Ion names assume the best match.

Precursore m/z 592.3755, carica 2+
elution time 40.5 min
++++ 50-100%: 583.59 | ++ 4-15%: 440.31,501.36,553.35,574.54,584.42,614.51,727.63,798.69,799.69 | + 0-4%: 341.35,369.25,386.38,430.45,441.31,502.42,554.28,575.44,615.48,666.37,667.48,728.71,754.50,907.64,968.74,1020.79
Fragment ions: y4 430.45, y5 +A 501.36, y6 +L 614.51, y7 +L 727.63, y8 +A 798.69, y10 +GI 968.74, b8 754.50, b4-NH3 369.25, b5-NH3 440.31, b6-NH3 553.35, b7-NH3 666.37, b10-NH3 907.64, parent-H2O^2 583.59, b5-NH3 M+1 441.31, y5 M+1 502.42, b6-NH3 M+1 554.28, y6 M+1 615.48, b7-NH3 M+1 667.48, y7 M+1 728.71, y8 M+1 799.69
Best hit: QSGIALLAGLIK - 0.99
Modified residues: none; Precursor error: +2.4 ppm; Matched intensity: 88%; Bond coverage: 6 of 11; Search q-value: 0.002; Observed mass: 1182.736 Da; Stretches of unproven order: Q1-S2, G3-I4, G9-K12

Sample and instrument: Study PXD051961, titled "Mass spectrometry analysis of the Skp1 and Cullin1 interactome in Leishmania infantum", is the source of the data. Sample source (organism): Leishmania infantum. Conditions of this sample: material: promastigote cells; genotype: 3xmyc-mCherry::SKP1 tagged; treatment: anti-myc pull-down, bait SKP1; extract: anti-myc immunoprecipitate, on-bead tryptic digest. The digesting enzyme was trypsin. The instrument was LTQ Orbitrap Velos, and the fragmentation method was CID. Fragment m/z values are accurate only to about 0.5.